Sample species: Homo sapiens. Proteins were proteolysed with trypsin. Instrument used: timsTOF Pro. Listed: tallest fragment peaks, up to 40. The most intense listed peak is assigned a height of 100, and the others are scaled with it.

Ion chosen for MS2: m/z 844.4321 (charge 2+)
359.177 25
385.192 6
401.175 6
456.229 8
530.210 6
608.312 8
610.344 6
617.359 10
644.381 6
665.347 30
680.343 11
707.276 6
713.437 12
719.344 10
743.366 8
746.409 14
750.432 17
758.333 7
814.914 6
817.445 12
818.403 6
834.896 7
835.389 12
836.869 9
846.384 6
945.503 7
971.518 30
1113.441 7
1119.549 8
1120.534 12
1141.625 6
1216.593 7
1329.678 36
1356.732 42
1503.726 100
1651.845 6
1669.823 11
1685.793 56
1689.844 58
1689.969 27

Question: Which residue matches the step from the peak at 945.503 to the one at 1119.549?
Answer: The gap comes to 174.046. The residue that fits is cysteine (C) with propionamide, residue mass 174.046.

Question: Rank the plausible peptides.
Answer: AIC[+71.0371]PLC[+71.0371]QAELNVGSK (prob. 0.99)

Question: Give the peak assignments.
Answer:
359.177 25 b3
385.192 6 IC[+71.0371]P internal
401.175 6 unassigned
456.229 8 b4
530.210 6 unassigned
608.312 8 y11-NH3(2+)
610.344 6 unassigned
617.359 10 y6
644.381 6 unassigned
665.347 30 y12(2+)
680.343 11 unassigned
707.276 6 unassigned
713.437 12 unassigned
719.344 10 unassigned
743.366 8 b6
746.409 14 y7
750.432 17 unassigned
758.333 7 unassigned
814.914 6 unassigned
817.445 12 y8
818.403 6 unassigned
834.896 7 unassigned
835.389 12 unassigned
836.869 9 unassigned
846.384 6 unassigned
945.503 7 y9
971.518 30 unassigned
1113.441 7 unassigned
1119.549 8 y10
1120.534 12 unassigned
1141.625 6 unassigned
1216.593 7 unassigned
1329.678 36 y12
1356.732 42 unassigned
1503.726 100 y13
1651.845 6 unassigned
1669.823 11 unassigned
1685.793 56 unassigned
1689.844 58 unassigned
1689.969 27 unassigned